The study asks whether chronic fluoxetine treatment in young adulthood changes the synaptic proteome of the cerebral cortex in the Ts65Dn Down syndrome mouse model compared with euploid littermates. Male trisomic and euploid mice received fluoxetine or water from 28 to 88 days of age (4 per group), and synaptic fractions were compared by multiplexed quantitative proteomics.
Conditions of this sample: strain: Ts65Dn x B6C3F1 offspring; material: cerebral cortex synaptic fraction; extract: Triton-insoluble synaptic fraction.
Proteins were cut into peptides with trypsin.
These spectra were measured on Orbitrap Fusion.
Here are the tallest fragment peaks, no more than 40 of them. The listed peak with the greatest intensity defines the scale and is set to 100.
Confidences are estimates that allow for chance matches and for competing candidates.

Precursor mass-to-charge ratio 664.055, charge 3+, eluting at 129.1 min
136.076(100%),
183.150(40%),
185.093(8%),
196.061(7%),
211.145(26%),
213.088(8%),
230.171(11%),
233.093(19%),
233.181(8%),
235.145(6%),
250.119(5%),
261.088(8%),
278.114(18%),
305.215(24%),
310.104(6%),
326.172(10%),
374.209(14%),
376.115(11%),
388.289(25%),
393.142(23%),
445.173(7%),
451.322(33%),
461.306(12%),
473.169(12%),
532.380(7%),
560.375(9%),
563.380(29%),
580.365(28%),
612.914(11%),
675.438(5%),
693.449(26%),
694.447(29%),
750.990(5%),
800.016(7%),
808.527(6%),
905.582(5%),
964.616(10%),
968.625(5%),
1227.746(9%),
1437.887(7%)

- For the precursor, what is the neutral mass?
  1989.143 Da, calculated as (m/z − 1.00728) × 3.

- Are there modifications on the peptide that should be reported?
  Yes. Modification list: a TMTpro tag on K8 and a TMTpro tag on K11.

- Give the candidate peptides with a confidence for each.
  YNDPIYVK[TMTpro]LEK[TMTpro] (confident, 99%)

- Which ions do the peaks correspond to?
  * 451.322 = y1 +K[TMTpro]
* 580.365 = y2 +E
* 693.449 = y3 +L
* 563.380 = y4++ +K[TMTpro]
* 612.914 = y5++ +V
* 694.447 = y6++ +Y
* 750.990 = y7++ +I
* 278.114 = b2 +YN
* 393.142 = b3 +D
* 675.438 = y3-H2O
* 261.088 = b2-NH3
* 376.115 = b3-NH3
* 473.169 = b4-NH3
* 250.119 = a2
* 183.150 = PI-CO internal
* 185.093 = DP-CO internal
* 211.145 = PI internal
* 213.088 = DP internal
* 326.172 = DPI internal
* 374.209 = PIY internal
* 532.380 = VK[TMTpro] internal
* 808.527 = IYVK[TMTpro] internal
* 905.582 = PIYVK[TMTpro] internal
* 136.076 = imm Y
* 305.215 = whole tag

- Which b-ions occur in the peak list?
  b2 and b3.